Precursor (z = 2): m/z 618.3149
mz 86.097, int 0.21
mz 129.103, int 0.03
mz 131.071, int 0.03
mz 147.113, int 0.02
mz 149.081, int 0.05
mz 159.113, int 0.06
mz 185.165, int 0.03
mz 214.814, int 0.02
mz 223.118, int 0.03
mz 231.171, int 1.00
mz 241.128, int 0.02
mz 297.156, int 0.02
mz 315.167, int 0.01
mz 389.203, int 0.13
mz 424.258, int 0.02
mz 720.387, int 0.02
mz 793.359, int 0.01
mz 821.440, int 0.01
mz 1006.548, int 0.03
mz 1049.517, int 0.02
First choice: SVNNTTASNISK
ID confidence: 0.90
Modifications: none
Elemental formula: C49H86N16O21
Calculated monoisotopic mass: 1234.6153 Da
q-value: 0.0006
From protein: Pre-mRNA-processing factor 6, putative (PF3D7_1110200, Q8IIR0)
Protein's organism: Plasmodium falciparum
Neutral mass: 1234.615 Da
Residues the ladder does not order: S1-V2, T6-S11
Annotated peaks: 86.097 L/I immonium | 129.103 y(1)-H2O | 147.113 y(1) | 159.113 a(2) | 720.387 y(7) | 821.440 y(8) | 1049.517 y(10)

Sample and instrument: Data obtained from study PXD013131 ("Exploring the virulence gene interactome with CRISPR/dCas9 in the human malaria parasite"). The sample was taken from Plasmodium falciparum 3D7. Digestion: trypsin. Data were collected with HCD fragmentation on Q Exactive HF-X.